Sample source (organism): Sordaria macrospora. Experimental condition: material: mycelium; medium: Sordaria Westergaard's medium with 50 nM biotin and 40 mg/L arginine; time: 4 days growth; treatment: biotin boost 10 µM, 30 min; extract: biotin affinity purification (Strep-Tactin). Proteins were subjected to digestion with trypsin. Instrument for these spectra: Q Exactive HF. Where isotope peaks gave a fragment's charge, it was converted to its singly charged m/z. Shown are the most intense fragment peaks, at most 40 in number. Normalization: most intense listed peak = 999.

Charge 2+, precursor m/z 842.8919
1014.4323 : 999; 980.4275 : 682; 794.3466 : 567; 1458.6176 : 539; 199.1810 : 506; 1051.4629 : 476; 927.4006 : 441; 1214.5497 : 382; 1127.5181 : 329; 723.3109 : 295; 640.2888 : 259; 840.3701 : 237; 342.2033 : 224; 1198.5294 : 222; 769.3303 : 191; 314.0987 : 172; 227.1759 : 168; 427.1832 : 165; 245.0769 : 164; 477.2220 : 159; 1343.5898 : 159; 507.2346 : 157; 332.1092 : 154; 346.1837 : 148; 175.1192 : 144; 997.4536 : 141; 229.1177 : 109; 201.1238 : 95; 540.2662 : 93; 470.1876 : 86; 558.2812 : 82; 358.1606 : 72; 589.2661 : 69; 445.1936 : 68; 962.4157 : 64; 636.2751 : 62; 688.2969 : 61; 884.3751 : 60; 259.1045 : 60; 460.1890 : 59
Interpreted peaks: 175.1192 is y(1), 346.1837 is y(3), 477.2220 is y(4), 640.2888 is y(5), 769.3303 is y(6), 840.3701 is y(7), 927.4006 is y(8), 1014.4323 is y(9), 1127.5181 is y(10), 1214.5497 is y(11), 1343.5898 is y(12), 1458.6176 is y(13), 227.1759 is b(2), 342.2033 is b(3), 558.2812 is b(5), 540.2662 is b(5)-H2O, 199.1810 is a(2), 201.1238 is int(SL), 229.1177 is int(ID), 245.0769 is int(DE), 314.0987 is int(DES-H2O), 332.1092 is int(DES), 358.1606 is int(IDE), 445.1936 is int(IDES)
Proposed sequence: LIDESLSSAEYMGNR (confident)
Mods: none
Molecular formula: C70H113N19O27S
Matched intensity: 65%
Cleavages seen: 12 of 14
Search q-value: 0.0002
Protein: Adenylyl cyclase-associated protein (SMACR_01847, A0A8S9A8E0)
Location: 182-196
Organism: Sordaria macrospora
Measured neutral mass: 1683.769 Da
Order not fixed by the main ion series: G13-N14